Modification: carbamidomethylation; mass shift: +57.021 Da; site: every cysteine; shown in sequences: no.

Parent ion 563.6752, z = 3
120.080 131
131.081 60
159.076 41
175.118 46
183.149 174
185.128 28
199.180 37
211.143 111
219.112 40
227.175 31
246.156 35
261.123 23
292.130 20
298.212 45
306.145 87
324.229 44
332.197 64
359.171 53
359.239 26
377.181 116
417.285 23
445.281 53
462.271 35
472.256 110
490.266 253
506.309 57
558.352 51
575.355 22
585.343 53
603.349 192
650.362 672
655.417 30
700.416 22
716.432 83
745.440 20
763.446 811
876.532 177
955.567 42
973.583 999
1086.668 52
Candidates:
  SAFALIIPILSGFIAR - near certain
Modifications: none; Precursor mass error: +0.7 ppm; Intensity explained: 97%; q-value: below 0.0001; Neutral mass: 1688.004 Da; Stretches of unproven order: S1-A2, S11-G12
Labelled peaks:
- 120.080: imm. F
- 131.081: a2
- 159.076: b2
- 175.118: y1
- 183.149: IP-CO internal
- 185.128: AL internal
- 199.180: LI-CO internal
- 211.143: IP internal
- 219.112: AF internal
- 227.175: LI internal
- 246.156: y2
- 292.130: SGF internal
- 298.212: ALI internal
- 306.145: b3
- 324.229: IIP internal
- 332.197: FAL internal
- 359.171: b4-H2O
- 359.239: y3
- 377.181: b4
- 445.281: FALI internal
- 462.271: a5
- 472.256: b5-H2O
- 490.266: b5
- 506.309: y4
- 575.355: a6
- 585.343: b6-H2O
- 603.349: b6
- 650.362: y6
- 716.432: b7
- 745.440: y7-H2O
- 763.446: y7
- 876.532: y8
- 955.567: y9-H2O
- 973.583: y9
- 1086.668: y10

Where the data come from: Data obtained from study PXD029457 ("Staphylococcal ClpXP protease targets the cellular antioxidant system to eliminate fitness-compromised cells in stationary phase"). Sample from Staphylococcus aureus. Proteins were digested with trypsin. Measured on Orbitrap Fusion Lumos.